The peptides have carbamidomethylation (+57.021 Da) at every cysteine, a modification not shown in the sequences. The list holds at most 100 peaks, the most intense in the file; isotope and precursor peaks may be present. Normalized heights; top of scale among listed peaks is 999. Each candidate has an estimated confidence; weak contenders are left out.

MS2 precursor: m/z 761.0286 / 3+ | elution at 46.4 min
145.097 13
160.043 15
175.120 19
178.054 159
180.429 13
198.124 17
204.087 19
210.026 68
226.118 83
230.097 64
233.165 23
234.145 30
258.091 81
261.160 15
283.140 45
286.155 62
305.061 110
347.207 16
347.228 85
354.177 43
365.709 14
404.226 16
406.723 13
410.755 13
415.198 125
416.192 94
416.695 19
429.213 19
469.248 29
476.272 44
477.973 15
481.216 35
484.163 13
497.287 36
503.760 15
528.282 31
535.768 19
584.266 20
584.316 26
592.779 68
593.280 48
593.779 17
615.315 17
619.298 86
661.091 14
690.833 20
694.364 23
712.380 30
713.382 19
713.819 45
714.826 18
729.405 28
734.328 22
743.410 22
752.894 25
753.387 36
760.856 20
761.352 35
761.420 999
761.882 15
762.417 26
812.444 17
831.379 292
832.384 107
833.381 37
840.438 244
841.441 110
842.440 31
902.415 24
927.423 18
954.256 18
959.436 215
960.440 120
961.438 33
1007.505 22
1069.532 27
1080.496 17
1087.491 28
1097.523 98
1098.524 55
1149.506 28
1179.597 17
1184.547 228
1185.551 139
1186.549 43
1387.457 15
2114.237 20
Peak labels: 175.12: y1, 619.30: y5, 734.33: y6, 831.38: y7, 416.19: y7++, 902.42: y8, 959.44: y9, 1087.49: y10, 1184.55: y11, 592.78: y11++, 261.16: b2, 497.29: b4, 584.32: b5, 712.38: b6, 840.44: b7, 469.25: b8++, 1097.52: b9, 584.27: y11-NH3++, 694.36: b6-H2O, 1080.50: b9-NH3, 233.17: a2, 812.44: a7, 1069.53: a9, 198.12: internal QP-CO, 226.12: internal QP, 230.10: internal PC-CO, 258.09: internal PC, 283.14: internal PQG, 354.18: internal QQP, 481.22: internal HSQQ, 416.70: y7++ isotope, 593.28: y11++ isotope, 593.78: y11++ 2nd isotope, 713.38: b6 isotope, 832.38: y7 isotope, 833.38: y7 2nd isotope, 841.44: b7 isotope, 842.44: b7 2nd isotope, 960.44: y9 isotope, 961.44: y9 2nd isotope, 1098.52: b9 isotope, 1185.55: y11 isotope, 1186.55: y11 2nd isotope
Proposed peptide: FLVHSQQPCPQGAPDCQGVR
Probability correct: 99%
PTMs: only the fixed ones | Elemental formula: C96H149N31O30S2 | From protein: Multimerin-2 (Mmrn2, A6H6E2)

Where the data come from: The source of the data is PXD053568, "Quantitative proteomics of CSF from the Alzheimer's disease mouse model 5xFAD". Taxon: Mus musculus. The sample: material: cerebrospinal fluid. Digestion enzyme: trypsin. Data were collected with HCD fragmentation on Q Exactive HF.